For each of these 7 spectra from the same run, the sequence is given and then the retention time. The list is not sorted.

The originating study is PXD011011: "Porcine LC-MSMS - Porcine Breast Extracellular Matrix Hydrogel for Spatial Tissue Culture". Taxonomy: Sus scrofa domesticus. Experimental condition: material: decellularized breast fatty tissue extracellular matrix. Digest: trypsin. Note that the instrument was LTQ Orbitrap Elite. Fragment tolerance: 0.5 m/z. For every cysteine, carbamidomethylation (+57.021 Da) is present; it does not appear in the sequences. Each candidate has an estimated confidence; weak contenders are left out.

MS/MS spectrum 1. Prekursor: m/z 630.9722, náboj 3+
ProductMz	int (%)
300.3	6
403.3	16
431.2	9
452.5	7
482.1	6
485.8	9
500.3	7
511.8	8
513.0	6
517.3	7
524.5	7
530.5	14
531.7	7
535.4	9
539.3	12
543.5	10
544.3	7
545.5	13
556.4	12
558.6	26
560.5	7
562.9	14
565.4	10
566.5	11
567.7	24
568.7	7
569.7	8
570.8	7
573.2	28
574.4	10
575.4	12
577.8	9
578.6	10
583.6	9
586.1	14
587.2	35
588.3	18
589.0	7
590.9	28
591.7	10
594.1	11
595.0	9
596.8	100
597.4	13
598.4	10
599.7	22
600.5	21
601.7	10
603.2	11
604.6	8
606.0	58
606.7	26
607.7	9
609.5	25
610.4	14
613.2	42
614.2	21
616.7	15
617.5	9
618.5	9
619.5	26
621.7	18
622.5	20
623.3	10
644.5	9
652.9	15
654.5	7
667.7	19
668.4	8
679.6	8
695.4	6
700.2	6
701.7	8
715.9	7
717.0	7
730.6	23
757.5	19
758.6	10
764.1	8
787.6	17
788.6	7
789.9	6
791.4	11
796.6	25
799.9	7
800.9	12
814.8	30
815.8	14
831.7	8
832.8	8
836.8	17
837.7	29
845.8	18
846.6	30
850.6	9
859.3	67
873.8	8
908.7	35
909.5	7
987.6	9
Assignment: SLVGSITNTNFGICHDVG 99%
Interpreted peaks: 596.8 b12^2 | 859.3 b16^2 | 908.7 b17^2 | 587.2 y5 | 796.6 y15^2 | 757.5 y7 | 667.7 y12^2 | 845.8 y16^2 | 588.3 y5 isotope | 652.9 b13^2 | 539.3 b6-H2O | 758.6 y7 isotope | 987.6 b10 | 560.5 y10^2 | 700.2 y6 | 300.3 b3
Retention time: 131.4 min

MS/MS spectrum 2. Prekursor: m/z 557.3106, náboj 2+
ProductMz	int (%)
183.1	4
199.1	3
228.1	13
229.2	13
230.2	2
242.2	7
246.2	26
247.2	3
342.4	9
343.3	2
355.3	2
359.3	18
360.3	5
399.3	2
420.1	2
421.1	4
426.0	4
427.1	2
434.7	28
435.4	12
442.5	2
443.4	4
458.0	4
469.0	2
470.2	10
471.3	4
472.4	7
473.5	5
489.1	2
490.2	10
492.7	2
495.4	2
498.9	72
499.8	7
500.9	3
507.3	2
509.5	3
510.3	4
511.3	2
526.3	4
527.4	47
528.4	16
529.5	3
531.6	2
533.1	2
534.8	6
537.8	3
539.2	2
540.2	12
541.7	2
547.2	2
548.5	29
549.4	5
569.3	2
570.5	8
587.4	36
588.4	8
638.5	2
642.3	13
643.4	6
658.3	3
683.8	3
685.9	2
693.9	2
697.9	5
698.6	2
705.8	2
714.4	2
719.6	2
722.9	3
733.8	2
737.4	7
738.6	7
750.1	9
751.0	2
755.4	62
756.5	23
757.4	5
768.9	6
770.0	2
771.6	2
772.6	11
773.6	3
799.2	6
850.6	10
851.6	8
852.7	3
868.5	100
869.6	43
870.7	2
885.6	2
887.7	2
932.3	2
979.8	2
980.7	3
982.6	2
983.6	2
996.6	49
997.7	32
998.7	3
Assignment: LDIGQDLIQV 99%
Interpreted peaks: 868.5 b8 | 755.4 b7 | 996.6 b9 | 527.4 b5 | 869.6 b8 isotope | 587.4 y5 | 997.7 b9 isotope | 548.5 precursor-H2O^2 | 246.2 y2 | 756.5 b7 isotope | 359.3 y3 | 528.4 b5 isotope | 229.2 b2 | 642.3 b6 | 228.1 y2-H2O | 772.6 y7 | 850.6 b8-H2O | 342.4 b3 | 588.4 y5 isotope | 472.4 y4 | 737.4 b7-H2O | 643.4 b6 isotope | 360.3 y3 isotope | 510.3 b5-NH3 | 773.6 y7 isotope | 982.6 y9-H2O | 885.6 y8 | 399.3 b4
Retention time: 149.5 min

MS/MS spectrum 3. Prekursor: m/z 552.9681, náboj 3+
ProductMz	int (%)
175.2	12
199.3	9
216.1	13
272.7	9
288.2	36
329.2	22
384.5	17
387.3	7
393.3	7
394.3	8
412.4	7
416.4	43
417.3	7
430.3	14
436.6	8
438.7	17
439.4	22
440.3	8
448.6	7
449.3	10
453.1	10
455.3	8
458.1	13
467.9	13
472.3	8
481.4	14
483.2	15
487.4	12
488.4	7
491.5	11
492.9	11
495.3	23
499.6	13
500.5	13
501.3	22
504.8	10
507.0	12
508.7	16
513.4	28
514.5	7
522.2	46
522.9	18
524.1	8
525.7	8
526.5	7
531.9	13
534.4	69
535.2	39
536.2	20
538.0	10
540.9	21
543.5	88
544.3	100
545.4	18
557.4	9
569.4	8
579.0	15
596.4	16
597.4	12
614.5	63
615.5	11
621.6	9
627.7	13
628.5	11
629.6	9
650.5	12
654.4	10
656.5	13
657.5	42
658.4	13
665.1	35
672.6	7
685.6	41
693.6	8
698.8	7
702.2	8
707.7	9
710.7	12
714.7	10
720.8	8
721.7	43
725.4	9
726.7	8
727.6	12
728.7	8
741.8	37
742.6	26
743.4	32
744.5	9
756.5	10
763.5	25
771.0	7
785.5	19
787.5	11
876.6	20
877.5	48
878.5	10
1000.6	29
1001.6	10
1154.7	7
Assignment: SQITALEEQLQQIR 99%
Interpreted peaks: 544.3 y4 | 614.5 y10^2 or b6 | 522.2 y8^2 | 721.7 y12^2 | 416.4 y3 | 657.5 y5 | 685.6 b12^2 | 741.8 b13^2 | 288.2 y2 | 665.1 y11^2 | 743.4 b7 | 1000.6 b9 | 501.3 b5 | 329.2 b3 | 785.5 y6 | 545.4 y4 isotope | 596.4 b6-H2O | 579.0 y9^2 | 430.3 b4 | 216.1 b2 | 658.4 y5 isotope | 175.2 y1 | 1001.6 b9 isotope | 744.5 b7 isotope | 557.4 b10^2 | 621.6 b11^2 | 272.7 y4^2 | 393.3 y6^2 | 417.3 y3 isotope | 526.5 y4-H2O | 412.4 b4-H2O
Retention time: 134.6 min

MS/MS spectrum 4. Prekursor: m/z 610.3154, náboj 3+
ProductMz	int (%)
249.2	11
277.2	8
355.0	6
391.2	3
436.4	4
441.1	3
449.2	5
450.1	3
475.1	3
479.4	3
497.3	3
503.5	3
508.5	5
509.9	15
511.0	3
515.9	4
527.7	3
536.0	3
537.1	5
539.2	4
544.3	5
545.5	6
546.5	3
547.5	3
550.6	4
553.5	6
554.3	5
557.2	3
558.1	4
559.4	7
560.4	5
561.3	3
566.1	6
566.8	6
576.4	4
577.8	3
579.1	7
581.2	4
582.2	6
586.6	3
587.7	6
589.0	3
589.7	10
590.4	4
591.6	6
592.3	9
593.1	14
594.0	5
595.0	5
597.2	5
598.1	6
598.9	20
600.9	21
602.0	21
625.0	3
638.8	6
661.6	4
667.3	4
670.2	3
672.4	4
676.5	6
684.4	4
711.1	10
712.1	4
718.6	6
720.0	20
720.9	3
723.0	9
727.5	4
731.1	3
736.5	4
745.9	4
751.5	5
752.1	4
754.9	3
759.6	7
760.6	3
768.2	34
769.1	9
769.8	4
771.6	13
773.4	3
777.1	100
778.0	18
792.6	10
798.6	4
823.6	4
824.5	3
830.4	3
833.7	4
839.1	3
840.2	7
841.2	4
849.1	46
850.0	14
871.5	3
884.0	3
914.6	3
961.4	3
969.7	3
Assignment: YLNSFSHVGTGIVHAIN 99%
Interpreted peaks: 777.1 y15^2 | 849.1 b7 or b16^2 | 768.2 y15-H2O^2 or y15-NH3^2 | 720.0 y14^2 | 711.1 y14-NH3^2 or y14-H2O^2 | 792.6 b15^2 | 277.2 y5^2 or b2
Retention time: 115.4 min

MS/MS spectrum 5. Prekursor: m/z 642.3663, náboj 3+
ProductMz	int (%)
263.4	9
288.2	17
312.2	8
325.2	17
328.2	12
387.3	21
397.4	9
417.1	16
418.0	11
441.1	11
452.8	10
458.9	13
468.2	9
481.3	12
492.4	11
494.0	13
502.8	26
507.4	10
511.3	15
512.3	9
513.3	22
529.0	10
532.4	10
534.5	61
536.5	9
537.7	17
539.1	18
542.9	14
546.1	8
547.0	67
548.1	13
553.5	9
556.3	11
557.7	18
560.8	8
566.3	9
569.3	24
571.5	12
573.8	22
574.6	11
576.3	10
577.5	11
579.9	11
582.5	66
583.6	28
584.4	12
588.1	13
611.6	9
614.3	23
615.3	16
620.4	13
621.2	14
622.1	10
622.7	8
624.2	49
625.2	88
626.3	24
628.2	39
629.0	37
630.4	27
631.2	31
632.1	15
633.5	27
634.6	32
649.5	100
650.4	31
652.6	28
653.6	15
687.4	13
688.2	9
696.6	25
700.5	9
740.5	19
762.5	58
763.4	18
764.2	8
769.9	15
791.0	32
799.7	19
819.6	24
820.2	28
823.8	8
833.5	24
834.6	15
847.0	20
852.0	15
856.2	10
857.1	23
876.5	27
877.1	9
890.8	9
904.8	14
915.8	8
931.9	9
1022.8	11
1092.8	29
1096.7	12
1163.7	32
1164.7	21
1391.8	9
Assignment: TLLGGPIPNTGAALDFVLR 99%
Interpreted peaks: 649.5 y5 | 547.0 b12^2 | 582.5 b13^2 | 534.5 y4 | 762.5 y6 | 634.6 b7-H2O | 1163.7 b13 | 650.4 y5 isotope | 1092.8 b12 | 652.6 b7 | 696.6 b15^2 | 833.5 y7 | 819.6 b17^2 | 1164.7 b13 isotope | 387.3 y3 | 799.7 y16^2 | 763.4 y6 isotope | 288.2 y2 | 653.6 b7 isotope | 834.6 y7 isotope | 769.9 b16^2 | 481.3 y9^2 | 328.2 b3 | 856.2 y17^2 | 1391.8 b15
Retention time: 165.6 min

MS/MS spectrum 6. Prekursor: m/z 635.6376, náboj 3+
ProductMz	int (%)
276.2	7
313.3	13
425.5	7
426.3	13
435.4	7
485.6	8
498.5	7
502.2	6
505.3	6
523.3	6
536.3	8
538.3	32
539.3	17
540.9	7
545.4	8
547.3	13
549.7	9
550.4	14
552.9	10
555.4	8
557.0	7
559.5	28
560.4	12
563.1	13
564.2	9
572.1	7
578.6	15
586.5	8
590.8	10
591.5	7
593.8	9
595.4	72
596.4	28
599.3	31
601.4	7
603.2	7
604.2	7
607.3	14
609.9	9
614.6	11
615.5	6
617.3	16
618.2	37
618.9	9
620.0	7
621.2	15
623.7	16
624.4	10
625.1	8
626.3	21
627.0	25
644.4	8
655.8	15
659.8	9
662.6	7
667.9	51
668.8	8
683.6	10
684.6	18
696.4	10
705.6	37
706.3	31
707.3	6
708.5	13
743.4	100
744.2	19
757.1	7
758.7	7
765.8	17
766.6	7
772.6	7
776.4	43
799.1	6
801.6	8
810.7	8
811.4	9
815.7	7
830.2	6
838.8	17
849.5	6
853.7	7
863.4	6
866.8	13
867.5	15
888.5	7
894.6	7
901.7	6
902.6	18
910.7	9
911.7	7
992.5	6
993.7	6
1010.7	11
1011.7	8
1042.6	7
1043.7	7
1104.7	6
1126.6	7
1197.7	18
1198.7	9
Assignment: FFNDATDVTDALGYVTR 99%
Interpreted peaks: 595.4 y5 or b5 | 538.3 y4 | 599.3 b11^2 | 684.6 b13^2 | 1197.7 b11 | 765.8 b14^2 | 655.8 b12^2 or y12^2 | 708.5 y6 | 696.4 b6 | 811.4 b7 | 1198.7 b11 isotope | 276.2 y2 | 1126.6 b10 | 894.6 y8 | 498.5 y9^2
Retention time: 150.1 min

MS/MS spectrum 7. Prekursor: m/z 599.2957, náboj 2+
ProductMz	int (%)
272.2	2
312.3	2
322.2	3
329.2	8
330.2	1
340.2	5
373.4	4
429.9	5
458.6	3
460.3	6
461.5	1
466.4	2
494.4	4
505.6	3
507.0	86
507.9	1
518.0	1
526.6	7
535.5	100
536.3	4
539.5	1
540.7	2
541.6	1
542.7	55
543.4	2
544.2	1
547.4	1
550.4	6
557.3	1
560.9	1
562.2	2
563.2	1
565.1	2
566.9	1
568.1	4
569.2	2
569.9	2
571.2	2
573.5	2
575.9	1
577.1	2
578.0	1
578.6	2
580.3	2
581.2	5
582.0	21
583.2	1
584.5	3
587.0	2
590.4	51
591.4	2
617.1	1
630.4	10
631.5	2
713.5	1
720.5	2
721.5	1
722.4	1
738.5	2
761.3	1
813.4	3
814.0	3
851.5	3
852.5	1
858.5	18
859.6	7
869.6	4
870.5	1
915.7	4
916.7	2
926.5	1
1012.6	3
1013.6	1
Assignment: GAGPGPMGLMGPR 99%
Interpreted peaks: 535.5 y11^2 | 507.0 y10^2 | 590.4 precursor-H2O^2 | 858.5 y8 | 630.4 y6 | 329.2 y3 | 859.6 y8 isotope | 460.3 y4 | 550.4 b7-H2O | 429.9 y8^2 | 340.2 b5 | 869.6 b10 | 915.7 y9 | 851.5 b10-H2O | 1012.6 y10 | 322.2 b5-H2O | 573.5 y5 | 738.5 b9 | 720.5 b9-H2O | 272.2 y2 | 631.5 y6 isotope | 916.7 y9 isotope | 1013.6 y10 isotope | 870.5 b10 isotope | 461.5 y4 isotope | 721.5 b9-H2O isotope | 852.5 b10-H2O isotope
Retention time: 97.4 min